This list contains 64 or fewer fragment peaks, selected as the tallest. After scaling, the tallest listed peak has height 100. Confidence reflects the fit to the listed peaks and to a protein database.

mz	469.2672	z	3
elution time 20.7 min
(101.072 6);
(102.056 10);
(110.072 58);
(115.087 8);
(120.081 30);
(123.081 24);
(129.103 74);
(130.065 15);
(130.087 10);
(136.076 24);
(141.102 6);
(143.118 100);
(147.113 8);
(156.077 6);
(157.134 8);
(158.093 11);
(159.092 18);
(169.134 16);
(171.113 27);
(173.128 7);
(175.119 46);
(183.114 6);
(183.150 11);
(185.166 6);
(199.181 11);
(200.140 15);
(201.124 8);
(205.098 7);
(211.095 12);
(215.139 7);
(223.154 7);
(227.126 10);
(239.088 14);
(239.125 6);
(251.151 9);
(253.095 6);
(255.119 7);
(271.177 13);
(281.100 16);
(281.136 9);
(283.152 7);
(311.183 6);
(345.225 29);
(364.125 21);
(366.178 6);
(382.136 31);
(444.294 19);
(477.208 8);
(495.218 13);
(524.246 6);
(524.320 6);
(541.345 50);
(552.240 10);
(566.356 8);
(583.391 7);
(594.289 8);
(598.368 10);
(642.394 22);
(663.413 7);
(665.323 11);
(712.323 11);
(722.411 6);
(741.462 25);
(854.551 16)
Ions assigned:
102.056  imm E
110.072  imm H
143.118  a2
158.093  y1-NH3
171.113  b2
173.128  internal-VT-CO
175.119  y1
183.114  internal-VT-H2O
201.124  internal-VT
223.154  internal-HL-CO
251.151  internal-HL
253.095  internal-DH
271.177  y5++
345.225  y3
364.125  internal-EDH-H2O
366.178  internal-DHL
382.136  internal-EDH
444.294  y4
495.218  internal-EDHL
524.246  a5
524.320  y5-NH3
541.345  y5
552.240  b5
642.394  y6
665.323  b6
741.462  y7
854.551  y8
Top candidate: AVEDHLVTPVGLR, confident, 99%
PTMs: none; Calculated mass: 1404.7725 Da; Mass error: +5.2 ppm; Share of listed intensity explained: 55%; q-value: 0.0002; Protein's organism: Nitrospira moscoviensis; Stretches of unproven order: A1-V2, E3-H5, G11-L12

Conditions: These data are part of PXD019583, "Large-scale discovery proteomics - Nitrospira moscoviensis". Taxon: Nitrospira moscoviensis. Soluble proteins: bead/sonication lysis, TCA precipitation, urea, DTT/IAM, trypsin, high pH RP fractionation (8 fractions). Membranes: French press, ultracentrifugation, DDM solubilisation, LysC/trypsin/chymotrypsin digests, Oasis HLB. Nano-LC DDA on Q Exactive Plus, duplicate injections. Sample details: strain: M-1; genome: NZ_CP011801.1; material: cells; medium: NOB mineral salts medium with nitrite; setting: membrane bioreactor, steady state; extract: membrane protein fraction (DDM solubilised). Cleaved with trypsin.